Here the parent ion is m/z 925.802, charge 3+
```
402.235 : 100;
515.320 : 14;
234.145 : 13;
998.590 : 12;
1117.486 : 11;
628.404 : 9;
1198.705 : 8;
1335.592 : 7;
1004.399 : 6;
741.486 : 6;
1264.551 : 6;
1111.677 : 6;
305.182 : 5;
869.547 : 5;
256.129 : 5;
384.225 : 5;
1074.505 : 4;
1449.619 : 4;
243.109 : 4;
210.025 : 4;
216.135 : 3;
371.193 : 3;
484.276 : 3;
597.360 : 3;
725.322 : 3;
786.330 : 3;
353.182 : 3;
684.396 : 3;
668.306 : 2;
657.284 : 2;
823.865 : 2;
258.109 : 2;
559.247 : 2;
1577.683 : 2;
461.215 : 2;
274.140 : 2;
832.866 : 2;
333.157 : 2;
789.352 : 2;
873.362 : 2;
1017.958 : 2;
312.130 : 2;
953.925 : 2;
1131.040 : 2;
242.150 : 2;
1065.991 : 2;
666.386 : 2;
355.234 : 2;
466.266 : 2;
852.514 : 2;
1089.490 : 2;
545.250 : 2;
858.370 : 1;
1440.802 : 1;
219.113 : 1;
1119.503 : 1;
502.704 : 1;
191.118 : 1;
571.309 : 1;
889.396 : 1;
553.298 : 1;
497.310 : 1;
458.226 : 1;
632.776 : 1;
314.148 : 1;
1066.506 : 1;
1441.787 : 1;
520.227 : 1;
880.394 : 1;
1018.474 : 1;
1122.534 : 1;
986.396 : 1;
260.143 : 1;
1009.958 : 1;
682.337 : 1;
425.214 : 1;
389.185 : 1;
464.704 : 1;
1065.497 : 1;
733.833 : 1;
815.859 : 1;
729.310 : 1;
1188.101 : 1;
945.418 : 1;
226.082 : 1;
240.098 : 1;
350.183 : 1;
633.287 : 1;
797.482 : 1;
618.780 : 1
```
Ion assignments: {"234.145": "y2 +SK", "305.182": "y3 +A", "402.235": "y4 +P", "515.320": "y5 +I", "628.404": "y6 +L", "741.486": "y7 +L", "869.547": "y8 +Q", "998.590": "y9 +E", "1111.677": "y10 +I", "1198.705": "y11 +S", "1440.802": "y13 +NQ", "260.143": "b2 +MK", "389.185": "b3 +E", "520.227": "b4 +M", "657.284": "b5 +H", "786.330": "b6 +E", "873.362": "b7 +S", "1004.399": "b8 +M", "502.704": "b8^2", "1117.486": "b9 +I", "559.247": "b9^2", "1264.551": "b10 +F", "632.776": "b10^2", "1335.592": "b11 +A", "668.306": "b11^2", "1449.619": "b12 +N", "725.322": "b12^2", "1577.683": "b13 +Q", "789.352": "b13^2", "832.866": "b14^2 +S", "953.925": "b16^2 +IE", "1017.958": "b17^2 +Q", "1074.505": "b18^2 +L", "1131.040": "b19^2 +L", "216.135": "y2-18", "384.225": "y4-18", "497.310": "y5-18", "852.514": "y8-17", "986.396": "b8-18", "823.865": "b14-18^2", "880.394": "b15-18^2", "945.418": "b16-17^2", "1065.497": "b18-18^2", "1065.991": "b18-17^2", "1122.534": "b19-17^2", "1089.490": "a9", "191.118": "int. FA-28", "219.113": "int. FA", "240.098": "int. EQ-18", "242.150": "int. QL", "243.109": "int. NQ", "256.129": "int. PAS", "258.109": "int. EQ", "314.148": "int. ANQ", "333.157": "int. FAN", "353.182": "int. IEQ-18", "355.234": "int. QLL", "371.193": "int. IEQ", "458.226": "int. QSIE", "461.215": "int. FANQ", "484.276": "int. IEQL"}
Possible sequences:
1. MKEMHESMIFANQSIEQLLIPASK	0.99
Mods: none; Formula: C121H199N31O37S3; Calculated monoisotopic mass: 2774.3805 Da; Cleavages seen: 21 of 23; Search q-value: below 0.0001; Source protein: A-kinase anchor protein 7-like phosphoesterase domain-containing protein (LtaPh_3207000, A0A640KNW8); Protein positions: 90-113; Observed mass: 2774.384 Da

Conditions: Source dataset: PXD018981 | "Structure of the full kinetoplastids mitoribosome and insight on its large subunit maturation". The study covers Leishmania tarentolae and Trypanosoma cruzi cruzi. Peptides were produced with trypsin as the protease. Instrument and fragmentation method: Q Exactive, HCD.